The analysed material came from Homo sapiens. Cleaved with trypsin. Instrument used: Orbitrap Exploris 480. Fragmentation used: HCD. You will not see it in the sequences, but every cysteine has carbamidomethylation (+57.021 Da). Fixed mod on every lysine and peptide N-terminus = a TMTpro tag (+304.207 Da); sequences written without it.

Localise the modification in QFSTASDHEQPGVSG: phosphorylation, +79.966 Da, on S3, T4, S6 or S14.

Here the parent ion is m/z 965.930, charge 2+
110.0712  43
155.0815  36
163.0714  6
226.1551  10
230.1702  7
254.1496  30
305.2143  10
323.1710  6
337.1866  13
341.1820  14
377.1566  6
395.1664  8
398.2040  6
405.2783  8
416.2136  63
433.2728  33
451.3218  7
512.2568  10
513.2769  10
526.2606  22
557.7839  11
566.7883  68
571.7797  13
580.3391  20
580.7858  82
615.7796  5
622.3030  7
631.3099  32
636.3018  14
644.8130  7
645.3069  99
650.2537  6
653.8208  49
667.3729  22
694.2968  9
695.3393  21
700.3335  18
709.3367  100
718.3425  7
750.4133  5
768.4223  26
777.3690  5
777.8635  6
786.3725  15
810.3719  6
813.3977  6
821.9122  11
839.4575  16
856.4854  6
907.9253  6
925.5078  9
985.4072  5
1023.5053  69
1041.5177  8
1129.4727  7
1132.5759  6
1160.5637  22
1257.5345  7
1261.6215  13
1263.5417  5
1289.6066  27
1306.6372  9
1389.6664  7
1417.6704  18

Agreement with b4 at 768.4223 and b5 at 839.4575 is found for S6 but not for T4. Placement on S6 fits b3 at 667.3729, b4 at 768.4223 and b5 at 839.4575; placement on S3 does not. Localization to S6 is in line with y5 at 416.2136, b9^2 at 694.2968 and y8 at 810.3719; localization to S14 is not. site: S6 | peptide: QFSTAS[Phospho]DHEQPGVSG.

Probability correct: 0.99
What each peak is:
* 110.07 = immonium H
* 155.08 = internal PG
* 163.07 = y2
* 254.15 = internal PGV
* 305.21 = whole tag
* 341.18 = internal PGVS
* 377.16 = internal HEQ-H2O
* 395.17 = internal HEQ
* 398.20 = y5-H2O
* 405.28 = a1
* 416.21 = y5
* 433.27 = b1
* 526.26 = y6-H2O
* 580.34 = b2
* 580.79 = b8-H3PO4^2
* 645.31 = b9-H3PO4^2
* 667.37 = b3
* 694.30 = b9^2
* 709.34 = b10-H3PO4^2
* 750.41 = b4-H2O
* 768.42 = b4
* 786.37 = b12-H3PO4^2
* 810.37 = y8
* 839.46 = b5
* 1023.51 = b7-H3PO4
* 1160.56 = b8-H3PO4
* 1289.61 = b9-H3PO4
* 1417.67 = b10-H3PO4